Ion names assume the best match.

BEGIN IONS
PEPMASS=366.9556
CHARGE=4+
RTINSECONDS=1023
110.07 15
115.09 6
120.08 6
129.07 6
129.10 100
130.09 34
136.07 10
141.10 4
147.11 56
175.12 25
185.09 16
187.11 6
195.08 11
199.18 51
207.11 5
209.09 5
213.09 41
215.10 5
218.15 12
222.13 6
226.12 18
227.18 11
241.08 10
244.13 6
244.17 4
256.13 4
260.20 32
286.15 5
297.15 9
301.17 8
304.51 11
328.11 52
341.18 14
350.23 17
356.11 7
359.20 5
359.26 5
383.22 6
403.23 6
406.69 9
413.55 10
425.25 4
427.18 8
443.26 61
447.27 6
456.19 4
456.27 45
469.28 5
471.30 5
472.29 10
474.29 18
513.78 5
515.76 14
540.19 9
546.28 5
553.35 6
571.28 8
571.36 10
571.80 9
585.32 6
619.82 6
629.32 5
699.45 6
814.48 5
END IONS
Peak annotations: 129.10 y(1)-H2O, 130.09 y(1)-NH3, 147.11 y(1), 199.18 a(2), 218.15 y(2), 222.13 y(4)²⁺, 227.18 b(2), 297.15 int PQA, 304.51 y(8)³⁺, 328.11 int PDD, 341.18 int PDK, 350.23 y(6)²⁺, 413.55 y(11)³⁺, 425.25 y(4)-H2O, 443.26 y(4), 447.27 y(8)-H2O²⁺, 456.27 y(8)²⁺, 469.28 int PDKK, 513.78 y(9)²⁺, 540.19 int PDDPD, 571.36 y(5), 619.82 y(11)²⁺, 699.45 y(6), 814.48 y(7)
Best hit: ILPDDPDKKPQAK
Confidence in the match: almost certain, 99%
Could also be: none
Molecular formula: C65H109N17O21 | Calculated mass: 1463.7984 Da | Error: -3.5 ppm | Share of listed intensity explained: 59% | From protein: Chromodomain-helicase-DNA-binding protein 1 (CHD1, O14646) | Species: Homo sapiens | Precursor neutral mass: 1463.793 Da | Stretches of unproven order: P3-D4, P10-Q11

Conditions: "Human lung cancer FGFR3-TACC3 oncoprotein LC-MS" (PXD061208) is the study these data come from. Sample origin: Homo sapiens. Experimental condition: strain: A549; material: cell lysate immunoprecipitate; genotype: FGFR3 overexpression; extract: anti-FLAG immunoprecipitation. Proteins were cut into peptides with trypsin. Fragmentation was carried out by HCD, with Orbitrap Exploris 480 as the instrument.